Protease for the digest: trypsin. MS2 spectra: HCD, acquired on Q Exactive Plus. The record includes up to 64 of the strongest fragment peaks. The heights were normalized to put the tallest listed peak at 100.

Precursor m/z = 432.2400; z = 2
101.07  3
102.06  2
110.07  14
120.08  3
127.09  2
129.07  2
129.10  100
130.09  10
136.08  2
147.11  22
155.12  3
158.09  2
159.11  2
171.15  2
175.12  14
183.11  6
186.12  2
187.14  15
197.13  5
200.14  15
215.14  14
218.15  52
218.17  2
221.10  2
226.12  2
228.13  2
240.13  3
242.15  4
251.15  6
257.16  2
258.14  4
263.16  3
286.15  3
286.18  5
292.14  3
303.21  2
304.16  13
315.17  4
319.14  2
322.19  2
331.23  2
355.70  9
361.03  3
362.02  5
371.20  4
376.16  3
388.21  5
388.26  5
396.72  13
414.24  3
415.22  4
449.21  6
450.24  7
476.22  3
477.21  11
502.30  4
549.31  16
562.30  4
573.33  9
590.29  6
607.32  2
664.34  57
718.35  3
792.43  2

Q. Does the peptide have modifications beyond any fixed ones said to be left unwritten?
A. The answer is no.

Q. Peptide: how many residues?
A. 7 residues long.

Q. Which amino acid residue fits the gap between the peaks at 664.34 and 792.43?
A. For a gap of 128.09, the match is lysine (K), with residue mass 128.09.

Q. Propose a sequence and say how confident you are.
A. AKDVQFR
Match confidence: firm, 99%

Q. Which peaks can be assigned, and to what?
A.
101.07 → imm(Q)
120.08 → imm(F)
158.09 → y1-NH3
175.12 → y1
183.11 → b2-NH3
200.14 → b2
315.17 → b3
322.19 → y2
388.21 → y6-NH3++
396.72 → y6++
450.24 → y3
549.31 → y4
664.34 → y5
792.43 → y6

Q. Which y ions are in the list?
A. y1, y2, y3, y4, y5 and y6.